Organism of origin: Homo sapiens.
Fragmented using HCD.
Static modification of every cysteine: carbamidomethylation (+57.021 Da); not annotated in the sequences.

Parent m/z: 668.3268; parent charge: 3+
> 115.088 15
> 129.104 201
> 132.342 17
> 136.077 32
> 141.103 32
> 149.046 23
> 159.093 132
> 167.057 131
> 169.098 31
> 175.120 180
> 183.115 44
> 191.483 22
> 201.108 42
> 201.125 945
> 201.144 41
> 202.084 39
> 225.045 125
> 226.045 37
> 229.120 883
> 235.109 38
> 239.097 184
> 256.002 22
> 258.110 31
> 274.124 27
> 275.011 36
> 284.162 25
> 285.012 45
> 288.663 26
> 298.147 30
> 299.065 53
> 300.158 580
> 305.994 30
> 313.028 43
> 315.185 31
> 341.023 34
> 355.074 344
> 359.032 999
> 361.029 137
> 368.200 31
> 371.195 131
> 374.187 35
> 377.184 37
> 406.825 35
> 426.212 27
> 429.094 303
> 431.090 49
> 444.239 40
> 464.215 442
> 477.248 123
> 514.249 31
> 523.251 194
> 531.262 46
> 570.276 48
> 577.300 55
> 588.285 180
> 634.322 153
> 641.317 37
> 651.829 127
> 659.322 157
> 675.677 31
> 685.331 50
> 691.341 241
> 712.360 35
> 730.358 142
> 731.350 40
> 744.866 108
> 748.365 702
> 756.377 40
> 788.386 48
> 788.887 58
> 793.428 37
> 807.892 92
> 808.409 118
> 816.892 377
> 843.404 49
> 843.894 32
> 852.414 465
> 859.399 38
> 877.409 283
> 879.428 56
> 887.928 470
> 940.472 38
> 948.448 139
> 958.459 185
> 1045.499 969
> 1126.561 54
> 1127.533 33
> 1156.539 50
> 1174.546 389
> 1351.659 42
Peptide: N(deam)LAAGSWKEPAEGGGLSSDR
Chance of being right: 99%
Runners-up: none
Chemical formula: C84H131N25O32
Precursor error: +9.7 ppm
Intensity explained: 66%
Backbone bonds with an ion: 17 of 19
Protein: Rab11 family-interacting protein 1 (RAB11FIP1, Q6WKZ4)
Position in protein: 360-379
Peak assignments: {"y1": 175.120, "y3": 377.184, "y4": 464.215, "y5": 577.300, "y6": 634.322, "y7": 691.341, "y8": 748.365, "y9": 877.409, "y10": 948.448, "y11": 1045.499, "y11++": 523.251, "y12": 1174.546, "y13++": 651.829, "y14++": 744.866, "y15++": 788.386, "y16++": 816.892, "y17++": 852.414, "y18++": 887.928, "b2": 229.120, "b3": 300.158, "b4": 371.195, "b11": 1126.561, "b14++": 685.331, "y8-H2O": 730.358, "y9-H2O": 859.399, "y11-H2O++": 514.249, "y12-H2O": 1156.539, "y16-H2O++": 807.892, "y17-H2O++": 843.404, "y17-NH3++": 843.894, "a2": 201.125, "int(PA-CO)": 141.103, "int(PA)": 169.098, "int(AEG)": 258.110, "int(SW)": 274.124, "int(WK)": 315.185, "int(SWKE)": 531.262, "imm. W": 159.093, "y15++ 13C": 788.887}